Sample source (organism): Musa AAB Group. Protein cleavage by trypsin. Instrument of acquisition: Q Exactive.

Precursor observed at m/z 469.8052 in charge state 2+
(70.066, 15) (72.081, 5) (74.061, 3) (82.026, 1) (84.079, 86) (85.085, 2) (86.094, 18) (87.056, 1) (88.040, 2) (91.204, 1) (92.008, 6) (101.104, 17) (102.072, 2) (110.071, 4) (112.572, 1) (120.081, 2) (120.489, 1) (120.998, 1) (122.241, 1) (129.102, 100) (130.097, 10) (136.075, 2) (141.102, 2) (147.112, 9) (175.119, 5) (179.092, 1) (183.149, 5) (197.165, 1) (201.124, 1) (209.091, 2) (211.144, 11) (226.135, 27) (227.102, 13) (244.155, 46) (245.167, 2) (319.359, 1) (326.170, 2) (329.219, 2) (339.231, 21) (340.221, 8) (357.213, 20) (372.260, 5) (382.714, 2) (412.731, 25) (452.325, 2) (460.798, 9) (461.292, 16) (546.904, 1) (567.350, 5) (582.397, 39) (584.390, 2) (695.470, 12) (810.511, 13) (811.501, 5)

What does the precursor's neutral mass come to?
The value is 937.596 Da, the product of (m/z − 1.00728) and 2.

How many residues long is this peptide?
Peptide length = 8 residues.

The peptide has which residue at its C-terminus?
Lysine [K].

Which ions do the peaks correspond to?
70.066,P immonium
86.094,L/I immonium
88.040,D immonium
129.102,y(1)-H2O
147.112,y(1)
227.102,b(2)-NH3
326.170,internal-DIP
329.219,a(3)
357.213,b(3)
372.260,y(3)
452.325,internal-IPIK
460.798,prec-H2O 2+
461.292,prec-NH3 2+
567.350,b(5)
582.397,y(5)
810.511,y(7)

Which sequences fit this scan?
KDIPIKPK
Confidence: 98%

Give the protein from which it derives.
Alpha-1,4 glucan phosphorylase (GSMUA_145150.1, A0A804IYT3, Musa acuminata), residues 542 to 549 (not unique: other genes encoding it, 1).

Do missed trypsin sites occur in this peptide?
It contains 1, located after K1.

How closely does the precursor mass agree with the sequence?
From the calculated m/z, 469.8053, an error of -0.2 ppm follows.